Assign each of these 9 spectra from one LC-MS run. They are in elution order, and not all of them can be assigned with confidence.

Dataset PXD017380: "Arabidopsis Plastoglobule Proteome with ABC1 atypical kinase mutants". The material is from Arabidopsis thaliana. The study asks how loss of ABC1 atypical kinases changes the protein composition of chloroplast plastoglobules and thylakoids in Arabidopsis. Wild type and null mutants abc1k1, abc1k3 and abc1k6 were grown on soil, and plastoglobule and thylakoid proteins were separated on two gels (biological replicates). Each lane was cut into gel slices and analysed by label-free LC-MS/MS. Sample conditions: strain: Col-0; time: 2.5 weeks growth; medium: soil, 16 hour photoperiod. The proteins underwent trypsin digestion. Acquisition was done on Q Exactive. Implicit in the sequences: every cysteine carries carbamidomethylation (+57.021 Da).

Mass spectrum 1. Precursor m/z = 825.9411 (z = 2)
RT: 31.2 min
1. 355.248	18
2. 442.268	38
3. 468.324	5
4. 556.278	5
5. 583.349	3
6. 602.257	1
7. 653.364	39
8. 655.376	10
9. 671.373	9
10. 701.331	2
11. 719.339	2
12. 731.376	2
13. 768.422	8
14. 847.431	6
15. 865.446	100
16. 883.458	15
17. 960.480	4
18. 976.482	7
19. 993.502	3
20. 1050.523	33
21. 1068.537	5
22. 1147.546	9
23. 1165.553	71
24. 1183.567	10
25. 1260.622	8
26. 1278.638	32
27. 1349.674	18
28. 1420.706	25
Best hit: LVAAIDGQPDP[Oxidation]GGPTVK
Confidence: 35%
Marked peaks: y9-H2O at 865.446 | y12-H2O at 1165.553 | y7-H2O at 653.364 | y11-H2O at 1050.523 | y13-H2O at 1278.638 | y15-H2O at 1420.706 | y14-H2O at 1349.674 | y9 at 883.458 | y12 at 1183.567 | y7 at 671.373 | b8 at 768.422 | y11 at 1068.537 | b5 at 468.324 | b6 at 583.349 | y10-H2O at 993.502

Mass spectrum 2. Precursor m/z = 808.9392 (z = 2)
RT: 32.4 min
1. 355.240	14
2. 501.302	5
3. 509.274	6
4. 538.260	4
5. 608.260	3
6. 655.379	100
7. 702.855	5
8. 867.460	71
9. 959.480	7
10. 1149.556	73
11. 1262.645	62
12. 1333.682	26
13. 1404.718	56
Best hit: LVAAID[Dehydrated]GQPDPGGPTVK
Confidence: 40%
Marked peaks: y7 at 655.379 | y12 at 1149.556 | y9 at 867.460 | y13 at 1262.645 | y15 at 1404.718 | y14 at 1333.682 | b4 at 355.240 | int. PGGPTV at 509.274 | y5 at 501.302 | y15++ at 702.855

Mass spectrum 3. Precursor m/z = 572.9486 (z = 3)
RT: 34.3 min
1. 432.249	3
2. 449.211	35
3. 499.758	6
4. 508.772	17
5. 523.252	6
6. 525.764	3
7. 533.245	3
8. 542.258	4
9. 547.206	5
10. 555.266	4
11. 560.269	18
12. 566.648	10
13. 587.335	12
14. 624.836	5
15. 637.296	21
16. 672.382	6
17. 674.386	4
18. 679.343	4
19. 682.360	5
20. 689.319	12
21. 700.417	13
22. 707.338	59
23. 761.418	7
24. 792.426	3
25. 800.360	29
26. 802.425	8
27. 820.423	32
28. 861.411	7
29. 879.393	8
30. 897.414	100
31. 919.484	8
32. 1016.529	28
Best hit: KTNTDFLPYNGDGFK
Confidence: 90%
Modified residues: none; Protein match: Oxygen-evolving enhancer protein 2-1, chloroplastic (PSBP1, Q42029); Order taken from the database: K1-D5, G11-K15
Marked peaks: y8 at 897.414 | b6 at 707.338 | y8++ at 449.211 | b7 at 820.423 | y7 at 800.360 | y6 at 637.296 | b5 at 560.269 | y5 at 523.252 | a6 at 679.343 | b5-H2O at 542.258 | a7 at 792.426

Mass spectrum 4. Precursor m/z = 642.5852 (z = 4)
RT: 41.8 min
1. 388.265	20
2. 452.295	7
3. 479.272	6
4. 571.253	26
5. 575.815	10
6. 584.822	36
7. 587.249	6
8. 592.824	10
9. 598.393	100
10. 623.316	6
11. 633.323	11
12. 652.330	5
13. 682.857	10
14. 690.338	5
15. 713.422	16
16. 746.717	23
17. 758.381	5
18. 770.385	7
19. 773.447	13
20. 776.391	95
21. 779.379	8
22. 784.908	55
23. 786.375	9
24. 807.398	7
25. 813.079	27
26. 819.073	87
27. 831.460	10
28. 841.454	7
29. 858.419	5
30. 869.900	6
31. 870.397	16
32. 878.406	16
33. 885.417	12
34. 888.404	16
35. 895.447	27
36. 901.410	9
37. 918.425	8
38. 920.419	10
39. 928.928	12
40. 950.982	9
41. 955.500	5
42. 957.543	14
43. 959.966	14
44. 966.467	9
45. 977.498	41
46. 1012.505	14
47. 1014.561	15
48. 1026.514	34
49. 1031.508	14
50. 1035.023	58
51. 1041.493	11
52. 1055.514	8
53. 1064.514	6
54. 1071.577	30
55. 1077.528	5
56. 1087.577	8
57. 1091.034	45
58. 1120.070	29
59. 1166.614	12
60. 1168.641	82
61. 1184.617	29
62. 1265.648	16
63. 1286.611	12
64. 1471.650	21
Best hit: ITNGLDFEDKLH[Oxidation]PGGPFDPLGLAK
Confidence: 20%
Runners-up: ITNGLDFEDKLHP[Oxidation]GGPFDPLGLAK, 15%
Marked peaks (best match): y6 at 598.393 | y12 at 1168.641 | y19++ at 1035.023 | y18++ at 977.498 | y12++ at 584.822 | y19-NH3++ at 1026.514 | y11 at 1071.577 | y21++ at 1120.070 | y17-NH3++ at 895.447 | int. PGGPFD at 571.253 | y7 at 713.422 | y10 at 1014.561 | y9 at 957.543 | y12-H2O++ at 575.815 | y9++ at 479.272 | y13-H2O++ at 652.330 | y19+++ at 690.338

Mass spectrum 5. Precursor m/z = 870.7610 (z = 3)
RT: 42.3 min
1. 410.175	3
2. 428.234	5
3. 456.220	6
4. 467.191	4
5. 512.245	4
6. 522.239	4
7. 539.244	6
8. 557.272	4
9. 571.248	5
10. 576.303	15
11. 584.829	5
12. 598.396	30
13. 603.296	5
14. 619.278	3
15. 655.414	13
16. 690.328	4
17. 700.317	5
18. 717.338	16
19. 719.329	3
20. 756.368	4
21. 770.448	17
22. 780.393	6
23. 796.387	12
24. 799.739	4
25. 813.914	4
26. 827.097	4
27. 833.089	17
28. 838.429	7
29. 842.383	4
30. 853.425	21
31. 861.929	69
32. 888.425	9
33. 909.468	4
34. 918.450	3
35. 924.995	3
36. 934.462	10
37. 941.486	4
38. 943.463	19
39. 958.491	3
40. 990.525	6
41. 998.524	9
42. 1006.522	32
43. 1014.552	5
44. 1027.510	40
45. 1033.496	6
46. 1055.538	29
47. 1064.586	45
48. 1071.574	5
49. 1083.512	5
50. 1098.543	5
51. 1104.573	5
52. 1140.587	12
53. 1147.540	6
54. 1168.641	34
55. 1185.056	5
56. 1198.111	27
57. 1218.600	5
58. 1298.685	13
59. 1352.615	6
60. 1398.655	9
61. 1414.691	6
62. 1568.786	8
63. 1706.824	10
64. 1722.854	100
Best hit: GLAGSGNPAYP[Oxidation]GGPFFNPLGFGKDEK
Confidence: 20%
Runners-up: GLAGSGNPAYPGGP[Oxidation]FFNPLGFGKDEK, 5%
Marked peaks (best match): y16 at 1722.854 | y16++ at 861.929 | y19++ at 1027.510 | y16-NH3++ at 853.425 | y17++ at 943.463 | y5 at 576.303 | y17-H2O++ at 934.462 | b10 at 888.425 | y7 at 780.393 | y9 at 990.525 | y10 at 1104.573 | int. PFFNP at 603.296 | b7 at 557.272

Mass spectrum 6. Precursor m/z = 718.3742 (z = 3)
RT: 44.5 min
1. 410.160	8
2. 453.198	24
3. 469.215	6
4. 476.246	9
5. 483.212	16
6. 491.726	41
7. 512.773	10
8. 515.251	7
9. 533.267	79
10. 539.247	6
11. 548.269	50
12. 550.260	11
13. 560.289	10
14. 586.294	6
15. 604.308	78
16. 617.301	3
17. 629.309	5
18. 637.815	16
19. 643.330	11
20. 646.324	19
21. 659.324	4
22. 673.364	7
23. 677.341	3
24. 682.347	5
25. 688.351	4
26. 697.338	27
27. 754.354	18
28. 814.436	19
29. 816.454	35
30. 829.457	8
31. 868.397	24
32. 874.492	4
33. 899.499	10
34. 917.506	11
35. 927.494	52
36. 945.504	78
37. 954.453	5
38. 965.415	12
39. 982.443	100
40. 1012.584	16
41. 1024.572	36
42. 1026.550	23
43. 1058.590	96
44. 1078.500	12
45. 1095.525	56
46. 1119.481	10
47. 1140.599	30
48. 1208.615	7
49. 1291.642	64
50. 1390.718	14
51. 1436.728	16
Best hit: HLSDPFGNNLLT[Formyl]VIAGTAER
Confidence: 90%
Modified residues: formylation on T12; Order taken from the database: H1-P5, T17-R20
Marked peaks: b9 at 982.443 | y10 at 1058.590 | y5 at 533.267 | y9 at 945.504 | y6 at 604.308 | b10 at 1095.525 | y9-H2O at 927.494 | b10++ at 548.269 | b9++ at 491.726 | y8 at 816.454 | b6 at 697.338 | b8 at 868.397 | b7 at 754.354 | b13 at 1436.728 | b9-NH3++ at 483.212 | b9-NH3 at 965.415 | b10-NH3 at 1078.500 | b5 at 550.260 | y4 at 476.246 | b11 at 1208.615 | y5-H2O at 515.251 | y6-H2O at 586.294 | a9 at 954.453

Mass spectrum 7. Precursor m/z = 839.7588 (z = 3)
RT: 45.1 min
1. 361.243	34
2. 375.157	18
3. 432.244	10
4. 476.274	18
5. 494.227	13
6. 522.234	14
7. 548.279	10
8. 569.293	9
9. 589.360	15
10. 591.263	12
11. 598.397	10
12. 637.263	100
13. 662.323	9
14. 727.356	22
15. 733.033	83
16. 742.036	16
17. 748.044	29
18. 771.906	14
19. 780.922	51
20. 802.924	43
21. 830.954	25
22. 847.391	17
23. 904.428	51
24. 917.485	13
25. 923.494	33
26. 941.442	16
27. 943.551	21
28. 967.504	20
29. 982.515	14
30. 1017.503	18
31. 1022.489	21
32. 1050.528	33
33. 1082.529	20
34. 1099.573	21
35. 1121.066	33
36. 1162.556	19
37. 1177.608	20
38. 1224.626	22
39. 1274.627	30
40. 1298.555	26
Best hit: IYPGGYFDPLGLAADPEKLDTLK + an aluminium ion in place of three protons (+23.958 Da) (site open)
Confidence: 40%
Marked peaks: int. PGGYFD at 637.263 | y15++ at 802.924 | y3 at 361.243 | y21++ at 1121.066 | y11 at 1224.626 | y8 at 943.551 | y9 at 1082.529 | b11-H2O at 1162.556 | y4 at 476.274 | y5 at 589.360 | int. PGGYF at 522.234

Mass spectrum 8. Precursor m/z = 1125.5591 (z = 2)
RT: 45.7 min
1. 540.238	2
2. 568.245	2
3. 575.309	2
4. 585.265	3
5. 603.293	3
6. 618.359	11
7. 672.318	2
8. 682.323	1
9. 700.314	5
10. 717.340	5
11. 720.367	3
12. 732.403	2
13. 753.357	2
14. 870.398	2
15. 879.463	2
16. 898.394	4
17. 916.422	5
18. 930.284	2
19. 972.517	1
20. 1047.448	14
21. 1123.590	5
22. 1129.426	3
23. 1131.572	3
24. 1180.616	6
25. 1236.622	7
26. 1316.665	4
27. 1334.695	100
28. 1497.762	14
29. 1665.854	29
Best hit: GLAGS[Formyl]GNPAYPGGPFFNPLGFGK
Confidence: 20%
Runners-up: [Formyl]-GLAGSGNPAYPGGPFFNPLGFGK, 15%
Marked peaks (best match): y13 at 1334.695 | y16 at 1665.854 | y14 at 1497.762 | y6 at 618.359 | y11 at 1180.616 | y10 at 1123.590 | b10 at 916.422 | b10-H2O at 898.394 | b7 at 585.265 | int. PFFNP at 603.293 | y7 at 732.403 | b7-NH3 at 568.245 | b9 at 753.357 | y8 at 879.463 | b8 at 682.323

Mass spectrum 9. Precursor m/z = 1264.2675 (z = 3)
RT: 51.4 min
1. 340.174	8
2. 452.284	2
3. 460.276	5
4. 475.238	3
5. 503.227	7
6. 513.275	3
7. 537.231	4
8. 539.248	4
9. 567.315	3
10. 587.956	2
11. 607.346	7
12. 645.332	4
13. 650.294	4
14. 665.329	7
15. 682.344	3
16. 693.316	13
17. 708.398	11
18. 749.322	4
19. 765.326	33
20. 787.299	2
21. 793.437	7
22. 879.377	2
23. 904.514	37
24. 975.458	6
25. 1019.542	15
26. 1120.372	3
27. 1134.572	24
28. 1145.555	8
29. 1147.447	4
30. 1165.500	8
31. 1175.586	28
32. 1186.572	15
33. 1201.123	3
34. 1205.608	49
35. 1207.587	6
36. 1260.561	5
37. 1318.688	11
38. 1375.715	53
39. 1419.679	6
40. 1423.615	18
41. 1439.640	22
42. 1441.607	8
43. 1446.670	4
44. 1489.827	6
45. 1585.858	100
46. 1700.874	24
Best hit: INGLDGVGEGNDLYPGGQYFDPLGLADDPVTFAELK, carrying an aluminium ion in place of three protons (+23.958 Da) at an undetermined site
Confidence: 40%
Marked peaks: y15 at 1585.858 | y13 at 1375.715 | y11 at 1205.608 | y8 at 904.514 | y22++ at 1175.586 | y16 at 1700.874 | y10 at 1134.572 | b14-H2O at 1423.615 | y9 at 1019.542 | b7 at 693.316 | y12 at 1318.688 | y6 at 708.398 | b14 at 1441.607 | y15++ at 793.437 | y5 at 607.346 | int. PGGQY at 503.227 | y26-NH3++ at 1419.679 | b13-H2O at 1260.561 | y4 at 460.276 | b12-H2O at 1147.447 | int. PGGQYF at 650.294 | b5 at 537.231 | int. PLGLAD at 567.315 | b9 at 879.377